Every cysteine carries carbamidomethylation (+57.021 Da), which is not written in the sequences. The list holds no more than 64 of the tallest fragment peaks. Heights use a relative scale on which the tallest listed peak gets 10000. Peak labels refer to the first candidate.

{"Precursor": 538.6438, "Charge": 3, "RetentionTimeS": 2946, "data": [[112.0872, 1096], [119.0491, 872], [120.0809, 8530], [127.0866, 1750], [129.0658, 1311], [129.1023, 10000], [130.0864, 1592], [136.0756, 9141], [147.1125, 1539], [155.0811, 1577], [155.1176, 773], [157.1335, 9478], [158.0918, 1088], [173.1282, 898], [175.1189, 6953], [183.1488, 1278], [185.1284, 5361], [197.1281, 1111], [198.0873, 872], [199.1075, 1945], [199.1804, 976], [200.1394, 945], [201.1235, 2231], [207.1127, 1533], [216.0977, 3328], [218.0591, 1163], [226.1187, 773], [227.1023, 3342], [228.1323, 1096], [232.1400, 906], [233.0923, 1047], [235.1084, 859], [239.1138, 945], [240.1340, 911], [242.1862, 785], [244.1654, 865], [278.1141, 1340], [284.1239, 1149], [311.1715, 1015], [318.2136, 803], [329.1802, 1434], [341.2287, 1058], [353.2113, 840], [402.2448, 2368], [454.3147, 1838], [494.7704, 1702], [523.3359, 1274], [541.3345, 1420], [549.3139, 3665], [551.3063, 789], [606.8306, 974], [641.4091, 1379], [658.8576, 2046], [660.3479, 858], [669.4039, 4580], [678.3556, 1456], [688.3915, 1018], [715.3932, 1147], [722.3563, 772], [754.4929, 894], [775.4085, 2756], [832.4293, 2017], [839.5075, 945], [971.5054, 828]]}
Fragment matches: 175.1189 y1; 353.2113 y6^2+; 494.7704 y9^2+; 551.3063 y10^2+; 658.8576 y12^2+; 715.3932 y13^2+; 185.1284 b2; 158.0918 y1-17; 688.3915 y6-17; 971.5054 y9-17; 606.8306 y11-17^2+; 157.1335 a2; 228.1323 internal GLG; 284.1239 internal GPE; 311.1715 internal LSQ-18; 329.1802 internal LSQ; 112.0872 Imm-R-17; 120.0809 Imm-F
Assignment: ALLSQLGPEFGLGRR - 0.90
Mods: none; Elemental formula: C72H120N22O20; Precursor mass error: +2.9 ppm; Matched intensity: 35%; Bonds covered: 6 of 14; Residues whose order the peaks leave open: A1-L2, S4-Q5, G7-E9, F10-R14

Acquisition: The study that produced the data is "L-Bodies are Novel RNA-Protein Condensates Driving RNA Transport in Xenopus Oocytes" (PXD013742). Organism(s): Xenopus laevis. Formaldehyde cross-linked oocyte lysate, Sephacryl S400 size-exclusion, immunoprecipitation of void fractions, tryptic digestion, C18 Sep-Pak desalting; 90 min reversed-phase C18 gradient on Agilent 1200 HPLC with Q Exactive Plus. Conditions of this sample: material: oocyte lysate, cross-linked, size-exclusion void-volume fractions; time: stage II oocyte. The sample was digested using trypsin.